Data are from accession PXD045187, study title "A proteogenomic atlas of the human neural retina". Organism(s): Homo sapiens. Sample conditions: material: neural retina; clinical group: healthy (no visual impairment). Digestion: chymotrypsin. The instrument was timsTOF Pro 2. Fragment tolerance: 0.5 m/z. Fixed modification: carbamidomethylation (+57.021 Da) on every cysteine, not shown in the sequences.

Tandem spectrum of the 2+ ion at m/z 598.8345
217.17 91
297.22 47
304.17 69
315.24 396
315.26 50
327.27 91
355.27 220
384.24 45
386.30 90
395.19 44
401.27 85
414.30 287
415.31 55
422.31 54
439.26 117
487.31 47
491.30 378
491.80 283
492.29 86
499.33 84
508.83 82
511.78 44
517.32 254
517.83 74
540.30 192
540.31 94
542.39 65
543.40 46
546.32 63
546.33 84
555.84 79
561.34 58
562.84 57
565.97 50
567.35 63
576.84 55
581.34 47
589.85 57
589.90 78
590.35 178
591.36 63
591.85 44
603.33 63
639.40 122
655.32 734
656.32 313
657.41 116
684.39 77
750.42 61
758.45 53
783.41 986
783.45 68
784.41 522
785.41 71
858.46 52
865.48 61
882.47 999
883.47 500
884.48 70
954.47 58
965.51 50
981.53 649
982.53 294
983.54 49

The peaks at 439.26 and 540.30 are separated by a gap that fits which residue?
A residue mass of 101.05, that of threonine (T), matches the observed gap of 101.04.

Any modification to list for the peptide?
None.

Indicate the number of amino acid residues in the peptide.
Number of residues: 10.

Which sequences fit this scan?
1) SKVVKDTTRY: 99%

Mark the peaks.
882.47 (y7) | 783.41 (y6) | 655.32 (y5) | 981.53 (y8) | 883.47 (y7 M+1) | 315.24 (b3) | 491.30 (y8++) | 656.32 (y5 M+1) | 982.53 (y8 M+1) | 414.30 (b4) | 540.30 (y4) | 639.40 (b6-H2O) | 439.26 (y3) | 657.41 (b6) | 386.30 (a4) | 546.33 (y9-H2O++) | 589.90 (precursor-H2O++) | 542.39 (b5) | 865.48 (y7-NH3) | 415.31 (b4 M+1) | 422.31 (y3-NH3) | 758.45 (b7) | 297.22 (b3-H2O)